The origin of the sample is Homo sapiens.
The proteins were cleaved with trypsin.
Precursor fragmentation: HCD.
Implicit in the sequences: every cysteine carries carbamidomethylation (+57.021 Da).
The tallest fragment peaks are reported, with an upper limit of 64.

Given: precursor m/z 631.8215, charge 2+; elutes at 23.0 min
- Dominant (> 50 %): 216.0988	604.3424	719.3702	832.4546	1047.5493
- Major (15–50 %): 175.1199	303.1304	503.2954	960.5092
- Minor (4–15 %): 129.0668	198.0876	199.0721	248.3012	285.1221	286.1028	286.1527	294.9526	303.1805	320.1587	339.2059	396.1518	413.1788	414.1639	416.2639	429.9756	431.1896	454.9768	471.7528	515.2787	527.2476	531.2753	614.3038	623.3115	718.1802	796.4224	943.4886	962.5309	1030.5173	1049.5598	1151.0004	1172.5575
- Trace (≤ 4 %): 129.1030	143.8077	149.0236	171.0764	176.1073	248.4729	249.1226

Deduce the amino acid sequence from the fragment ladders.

The precursor, m/z 631.8215 with charge state 2+, has neutral mass 1261.628 Da.

y ions, from the C-terminus, starting at water plus a proton (19.018):
y1 175.1199: +156.1021 = R
y2 303.1805: +128.0606 = Q
y3 416.2639: +113.0834 = L/I
y4 503.2954: +87.0315 = S
y5 604.3424: +101.0470 = T
y6 719.3702: +115.0278 = D
y7 832.4546: +113.0844 = L/I
y8 960.5092: +128.0546 = Q
y9 1047.5493: +87.0401 = S
The whole peptide (MH+) lies 215.09 above the last y ion, matching a gap that fits N + T, or Q + S (order open)

b ladder from the N-terminus, baseline proton = 1.007:
b2 216.0988: +215.0915 = a gap that fits N + T, or Q + S (order open)
b3 303.1304: +87.0316 = S
b4 431.1896: +128.0592 = Q

Reading, N- to C-terminus: [215.0915]SQLDTSLQR (unresolved stretches are given as masses). L stands for leucine or isoleucine, which have the same mass.

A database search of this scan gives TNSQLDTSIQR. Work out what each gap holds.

215.0915 Da is TN, whose residues add up to 215.091.
Its calculated mass is 1261.626 Da, and the precursor gives 1261.628.

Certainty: 99%
Fragment ions: 175.1199 y(1), 303.1805 y(2), 416.2639 y(3), 503.2954 y(4), 604.3424 y(5), 719.3702 y(6), 832.4546 y(7), 960.5092 y(8), 1047.5493 y(9), 216.0988 b(2), 303.1304 b(3), 431.1896 b(4), 286.1527 y(2)-NH3, 943.4886 y(8)-NH3, 471.7528 y(8)-H2O 2+, 1030.5173 y(9)-NH3, 198.0876 b(2)-H2O, 199.0721 b(2)-NH3, 285.1221 b(3)-H2O, 286.1028 b(3)-NH3, 413.1788 b(4)-H2O, 414.1639 b(4)-NH3, 527.2476 b(5)-NH3, 623.3115 precursor-NH3 2+